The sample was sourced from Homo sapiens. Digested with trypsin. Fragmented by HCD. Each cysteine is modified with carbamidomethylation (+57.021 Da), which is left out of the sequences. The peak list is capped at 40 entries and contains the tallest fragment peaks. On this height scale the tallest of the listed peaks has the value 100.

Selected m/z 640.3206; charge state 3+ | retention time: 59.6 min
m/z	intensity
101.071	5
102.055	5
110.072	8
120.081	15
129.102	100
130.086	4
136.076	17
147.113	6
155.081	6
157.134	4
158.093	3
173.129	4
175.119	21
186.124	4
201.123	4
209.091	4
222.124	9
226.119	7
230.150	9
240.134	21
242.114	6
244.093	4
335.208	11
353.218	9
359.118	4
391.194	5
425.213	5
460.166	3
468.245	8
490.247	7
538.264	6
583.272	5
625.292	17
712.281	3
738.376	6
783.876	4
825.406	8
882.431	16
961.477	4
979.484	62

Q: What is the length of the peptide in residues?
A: Length: 17 residues.

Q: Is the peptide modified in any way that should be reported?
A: Yes, list cyclisation to pyroglutamate on the N-terminus.

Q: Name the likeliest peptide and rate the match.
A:
#1 (pyro)-QKLDDQTKPGSLSFSER: firm

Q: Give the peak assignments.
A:
mz,ion
175.12,y1
391.19,y3
538.26,y4
625.29,y5
738.38,y6
825.41,y7
882.43,y8
979.48,y9
490.25,y9++
783.88,y14++
240.13,b2
353.22,b3
468.25,b4
583.27,b5
158.09,y1-NH3
961.48,y9-H2O
222.12,b2-H2O
335.21,b3-H2O
155.08,internal-PG
173.13,internal-SL-CO
201.12,internal-SL
230.15,internal-TK
242.11,internal-PGS
244.09,internal-DQ
359.12,internal-DDQ
460.17,internal-DDQT
101.07,imm Q
102.06,imm E
120.08,imm F

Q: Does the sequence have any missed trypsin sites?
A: Yes; the enzyme missed 1, after K2.

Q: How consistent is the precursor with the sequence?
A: m/z calculated: 640.3217. Resulting error: -1.7 ppm.